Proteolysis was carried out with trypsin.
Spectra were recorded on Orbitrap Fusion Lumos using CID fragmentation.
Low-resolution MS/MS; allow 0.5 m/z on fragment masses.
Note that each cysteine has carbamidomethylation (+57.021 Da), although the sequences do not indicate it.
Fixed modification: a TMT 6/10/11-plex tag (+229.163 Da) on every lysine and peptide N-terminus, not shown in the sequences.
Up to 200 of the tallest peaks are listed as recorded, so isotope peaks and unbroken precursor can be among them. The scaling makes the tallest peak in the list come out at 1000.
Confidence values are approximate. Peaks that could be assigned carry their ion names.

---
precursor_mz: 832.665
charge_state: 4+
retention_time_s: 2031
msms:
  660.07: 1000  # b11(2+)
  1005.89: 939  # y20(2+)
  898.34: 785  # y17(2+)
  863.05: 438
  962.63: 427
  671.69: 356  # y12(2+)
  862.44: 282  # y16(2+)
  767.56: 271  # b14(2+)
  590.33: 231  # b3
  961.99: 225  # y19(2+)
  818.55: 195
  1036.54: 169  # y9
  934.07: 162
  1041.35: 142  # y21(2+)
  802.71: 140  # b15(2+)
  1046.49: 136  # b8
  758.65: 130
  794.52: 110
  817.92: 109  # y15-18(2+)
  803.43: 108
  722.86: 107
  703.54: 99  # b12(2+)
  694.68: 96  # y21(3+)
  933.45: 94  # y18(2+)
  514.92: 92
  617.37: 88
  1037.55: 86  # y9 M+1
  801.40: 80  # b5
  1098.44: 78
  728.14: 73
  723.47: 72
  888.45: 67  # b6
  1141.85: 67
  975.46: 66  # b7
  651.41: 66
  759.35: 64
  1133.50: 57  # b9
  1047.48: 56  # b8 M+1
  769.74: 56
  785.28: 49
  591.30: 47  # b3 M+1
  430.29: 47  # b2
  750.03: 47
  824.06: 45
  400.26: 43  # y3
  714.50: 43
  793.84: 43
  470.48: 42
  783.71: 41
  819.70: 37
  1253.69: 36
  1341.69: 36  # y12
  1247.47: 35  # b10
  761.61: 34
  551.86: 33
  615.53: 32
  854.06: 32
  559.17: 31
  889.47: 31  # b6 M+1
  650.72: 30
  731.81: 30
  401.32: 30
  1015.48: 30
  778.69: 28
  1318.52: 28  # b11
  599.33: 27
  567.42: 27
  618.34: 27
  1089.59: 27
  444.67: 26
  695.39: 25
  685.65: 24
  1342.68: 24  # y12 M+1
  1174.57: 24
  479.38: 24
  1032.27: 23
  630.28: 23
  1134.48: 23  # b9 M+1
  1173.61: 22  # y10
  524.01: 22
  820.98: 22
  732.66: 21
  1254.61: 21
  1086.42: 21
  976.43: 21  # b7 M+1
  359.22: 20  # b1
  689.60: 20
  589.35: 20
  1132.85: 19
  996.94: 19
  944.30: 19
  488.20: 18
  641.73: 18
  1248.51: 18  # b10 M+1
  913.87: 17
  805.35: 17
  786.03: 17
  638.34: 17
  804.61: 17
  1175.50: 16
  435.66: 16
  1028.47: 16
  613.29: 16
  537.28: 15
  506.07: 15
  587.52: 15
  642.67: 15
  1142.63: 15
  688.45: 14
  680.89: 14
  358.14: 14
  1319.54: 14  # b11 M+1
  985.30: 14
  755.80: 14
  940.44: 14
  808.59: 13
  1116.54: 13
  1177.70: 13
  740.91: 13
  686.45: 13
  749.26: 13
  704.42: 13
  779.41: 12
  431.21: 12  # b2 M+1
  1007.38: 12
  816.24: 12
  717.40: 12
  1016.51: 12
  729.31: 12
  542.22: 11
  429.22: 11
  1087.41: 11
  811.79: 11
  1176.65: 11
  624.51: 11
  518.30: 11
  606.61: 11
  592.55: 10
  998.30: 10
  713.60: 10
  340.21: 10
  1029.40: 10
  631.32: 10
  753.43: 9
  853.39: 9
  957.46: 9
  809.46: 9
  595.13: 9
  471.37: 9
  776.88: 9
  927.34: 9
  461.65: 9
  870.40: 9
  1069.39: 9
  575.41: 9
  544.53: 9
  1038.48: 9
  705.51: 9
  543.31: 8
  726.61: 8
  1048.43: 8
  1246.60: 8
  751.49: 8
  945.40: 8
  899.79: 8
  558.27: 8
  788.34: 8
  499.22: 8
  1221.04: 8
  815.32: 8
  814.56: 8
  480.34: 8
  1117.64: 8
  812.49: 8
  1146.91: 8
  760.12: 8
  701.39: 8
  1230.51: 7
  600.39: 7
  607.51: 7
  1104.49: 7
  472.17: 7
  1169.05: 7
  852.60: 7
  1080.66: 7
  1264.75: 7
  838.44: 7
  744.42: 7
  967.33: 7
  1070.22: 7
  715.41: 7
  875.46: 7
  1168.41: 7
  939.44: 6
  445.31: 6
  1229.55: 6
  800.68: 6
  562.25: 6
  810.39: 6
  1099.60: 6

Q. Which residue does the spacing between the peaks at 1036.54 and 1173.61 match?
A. Gap 137.07: histidine (H), residue mass 137.06.

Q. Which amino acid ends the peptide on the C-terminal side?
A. Arginine, i.e. R.

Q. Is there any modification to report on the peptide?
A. No modifications to list.

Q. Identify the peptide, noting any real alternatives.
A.
1. EACPNSSASNASGAAAPTLPAHPSTLTHPQR (99%)

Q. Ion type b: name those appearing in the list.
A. b1, b2, b3, b5, b6, b7, b8, b9, b10, b11, b12, b14 and b15.

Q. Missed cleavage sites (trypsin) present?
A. No.